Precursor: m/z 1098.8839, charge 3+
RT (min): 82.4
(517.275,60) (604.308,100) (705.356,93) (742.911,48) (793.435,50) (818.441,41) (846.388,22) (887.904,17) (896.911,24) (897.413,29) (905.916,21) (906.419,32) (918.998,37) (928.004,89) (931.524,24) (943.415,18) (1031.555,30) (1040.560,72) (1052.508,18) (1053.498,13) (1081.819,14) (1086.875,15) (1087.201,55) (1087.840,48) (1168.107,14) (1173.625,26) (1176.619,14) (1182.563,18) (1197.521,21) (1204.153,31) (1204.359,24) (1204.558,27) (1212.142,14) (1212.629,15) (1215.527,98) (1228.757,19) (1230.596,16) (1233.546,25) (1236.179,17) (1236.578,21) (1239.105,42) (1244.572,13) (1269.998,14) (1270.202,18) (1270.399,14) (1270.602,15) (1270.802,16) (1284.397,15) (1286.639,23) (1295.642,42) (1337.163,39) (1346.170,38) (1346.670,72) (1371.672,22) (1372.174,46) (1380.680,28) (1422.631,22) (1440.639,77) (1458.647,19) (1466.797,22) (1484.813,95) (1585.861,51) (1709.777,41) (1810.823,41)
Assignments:
| m/z | ion |
|---|---|
| 517.275 | y5 |
| 604.308 | y6 |
| 705.356 | y7 |
| 818.441 | y8 |
| 931.524 | y9 |
| 1173.625 | y11 |
| 1484.813 | y14 |
| 742.911 | y14++ |
| 1585.861 | y15 |
| 793.435 | y15++ |
| 928.004 | y18++ |
| 1040.560 | y20++ |
| 1176.619 | y24++ |
| 1212.142 | y25++ |
| 943.415 | b12 |
| 1215.527 | b16 |
| 1440.639 | b18 |
| 1709.777 | b21 |
| 1810.823 | b22 |
| 1466.797 | y14-H2O |
| 918.998 | y18-H2O++ |
| 1031.555 | y20-H2O++ |
| 1168.107 | y24-NH3++ |
| 1197.521 | b16-H2O |
| 1422.631 | b18-H2O |
Top hit: FGAMGGGGPS(-18.01)AAGGGTPQPTATPTLNQLLTSPSSAR 0.30
Precursor neutral mass: 3293.630 Da

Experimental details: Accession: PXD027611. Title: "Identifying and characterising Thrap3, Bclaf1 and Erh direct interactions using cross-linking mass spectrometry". The specimen is from Mus musculus. Experimental condition: strain: mouse embryonic stem cells; material: nuclear extract; treatment: DSSO cross-linking; extract: anti-ARID1A immunoprecipitation, high-pH reversed-phase fractionated. The peptides come from proteins digested with trypsin. These are CID spectra acquired on Orbitrap Fusion Lumos.